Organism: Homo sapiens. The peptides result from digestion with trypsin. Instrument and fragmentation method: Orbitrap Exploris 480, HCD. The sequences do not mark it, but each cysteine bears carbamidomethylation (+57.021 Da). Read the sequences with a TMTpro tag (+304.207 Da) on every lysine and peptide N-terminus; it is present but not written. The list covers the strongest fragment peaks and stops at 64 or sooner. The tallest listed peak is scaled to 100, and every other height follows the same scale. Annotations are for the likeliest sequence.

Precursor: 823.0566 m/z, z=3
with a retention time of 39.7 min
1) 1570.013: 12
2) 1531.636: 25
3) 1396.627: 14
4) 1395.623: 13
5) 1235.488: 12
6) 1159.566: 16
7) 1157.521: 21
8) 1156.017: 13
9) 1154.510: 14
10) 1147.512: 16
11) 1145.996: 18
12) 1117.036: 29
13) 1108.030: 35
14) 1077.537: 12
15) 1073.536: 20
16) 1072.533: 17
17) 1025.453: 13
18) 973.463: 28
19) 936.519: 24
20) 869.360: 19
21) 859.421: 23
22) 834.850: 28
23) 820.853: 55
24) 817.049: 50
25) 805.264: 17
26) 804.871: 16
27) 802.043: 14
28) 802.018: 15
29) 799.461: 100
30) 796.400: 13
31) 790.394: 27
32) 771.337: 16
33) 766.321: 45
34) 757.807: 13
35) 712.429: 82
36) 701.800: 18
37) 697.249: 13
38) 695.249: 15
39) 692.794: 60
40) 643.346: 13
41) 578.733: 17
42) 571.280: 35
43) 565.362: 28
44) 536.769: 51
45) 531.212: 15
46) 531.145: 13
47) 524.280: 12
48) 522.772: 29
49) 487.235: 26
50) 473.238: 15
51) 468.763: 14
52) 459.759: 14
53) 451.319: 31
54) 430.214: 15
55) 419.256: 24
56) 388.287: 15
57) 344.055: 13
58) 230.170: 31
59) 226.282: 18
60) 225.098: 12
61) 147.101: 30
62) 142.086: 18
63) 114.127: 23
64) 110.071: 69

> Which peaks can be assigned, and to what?
451.32,y1+
565.36,y2+
712.43,y3+
799.46,y4+
936.52,y5+
468.76,y5++
1395.62,y8+
804.87,y10++
419.26,b1+
643.35,b3+
859.42,b5+
430.21,b5++
973.46,b6+
487.24,b6++
1072.53,b7+
536.77,b7++
1159.57,b8+
701.80,b9++
1531.64,b10+
766.32,b10++
834.85,b11++
459.76,y5-H2O++
524.28,y6-H2O++
571.28,b8-H2O++
692.79,b9-H2O++
757.81,b10-NH3++
869.36,b12-H2O++
790.39,parent-H3PO4+++
817.05,parent-H2O+++
225.10,internal-SH
110.07,H immonium
1073.54,b7+ M+1
1396.63,y8+ M+1

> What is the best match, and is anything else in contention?
1) NSHTDNVSY(+79.97)EHSFNK - 99%

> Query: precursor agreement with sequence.
Expected m/z 823.0560; deviation +0.7 ppm.

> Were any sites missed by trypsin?
None present.